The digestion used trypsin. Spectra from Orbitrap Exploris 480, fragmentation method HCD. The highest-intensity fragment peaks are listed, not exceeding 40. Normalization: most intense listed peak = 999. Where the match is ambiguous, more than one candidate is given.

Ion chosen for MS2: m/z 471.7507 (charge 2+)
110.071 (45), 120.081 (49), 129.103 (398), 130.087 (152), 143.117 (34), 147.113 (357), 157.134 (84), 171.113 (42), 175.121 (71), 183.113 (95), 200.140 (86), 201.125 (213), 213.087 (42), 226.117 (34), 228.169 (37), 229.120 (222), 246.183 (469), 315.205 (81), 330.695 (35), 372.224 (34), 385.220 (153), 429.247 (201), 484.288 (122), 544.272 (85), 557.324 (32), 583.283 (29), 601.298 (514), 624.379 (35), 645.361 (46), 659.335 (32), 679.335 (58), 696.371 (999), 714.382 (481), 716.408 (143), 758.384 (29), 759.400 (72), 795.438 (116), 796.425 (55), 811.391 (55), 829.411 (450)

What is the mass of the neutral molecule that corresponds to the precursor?
941.487 Da, found by subtracting 1.00728 from the m/z and multiplying the difference by 2.

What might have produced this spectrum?
LDLGDGGPAK (confidence 99%)

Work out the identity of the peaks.
147.11: y1+
315.21: y3+
372.22: y4+
429.25: y5+
544.27: y6+
601.30: y7+
714.38: y8+
829.41: y9+
229.12: b2+
129.10: y1-H2O+
130.09: y1-NH3+
200.14: y2-H2O+
583.28: y7-H2O+
696.37: y8-H2O+
811.39: y9-H2O+
201.13: a2+
143.12: int LG-CO
171.11: int LG

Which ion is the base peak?
For m/z 696.371, the assignment is y8-H2O+: the last 8 residues (LGDGGPAK), charge 1+ after loss of water.

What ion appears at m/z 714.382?
m/z 714.382 is due to y8+, that is, the last 8 residues (LGDGGPAK), charge 1+.

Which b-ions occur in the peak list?
b2.

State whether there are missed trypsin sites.
Missed sites: 0.